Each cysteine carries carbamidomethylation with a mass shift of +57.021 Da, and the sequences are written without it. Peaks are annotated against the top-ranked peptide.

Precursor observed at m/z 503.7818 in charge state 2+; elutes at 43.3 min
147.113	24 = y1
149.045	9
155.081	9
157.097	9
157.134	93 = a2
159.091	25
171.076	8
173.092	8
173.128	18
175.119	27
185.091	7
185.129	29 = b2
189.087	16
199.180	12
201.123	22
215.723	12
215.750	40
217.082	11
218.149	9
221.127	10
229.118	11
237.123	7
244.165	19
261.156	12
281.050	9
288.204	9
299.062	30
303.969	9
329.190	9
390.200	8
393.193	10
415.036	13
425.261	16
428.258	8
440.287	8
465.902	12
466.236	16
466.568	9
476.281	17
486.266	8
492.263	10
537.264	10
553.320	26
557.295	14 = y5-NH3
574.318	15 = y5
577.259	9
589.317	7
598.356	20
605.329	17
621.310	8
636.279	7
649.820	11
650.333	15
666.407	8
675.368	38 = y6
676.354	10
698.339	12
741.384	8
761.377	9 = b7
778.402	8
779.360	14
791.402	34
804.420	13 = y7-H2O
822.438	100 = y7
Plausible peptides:
- AIFTQEAVK (confidence 99%)
Modified residues: none | Chemical formula: C46H75N11O14 | Calculated monoisotopic mass: 1005.5495 Da | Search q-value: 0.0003 | From protein: TATA element modulatory factor 1 (TMF1, F1MUW6) | Location: 911-919 | Taxon: Bos taurus | Neutral mass: 1005.549 Da

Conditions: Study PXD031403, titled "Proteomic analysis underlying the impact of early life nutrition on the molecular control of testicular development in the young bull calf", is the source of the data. Sample source (organism): Bos taurus. The sample: material: testes parenchyma. Protein digestion was performed with trypsin. Acquisition: HCD on Q Exactive.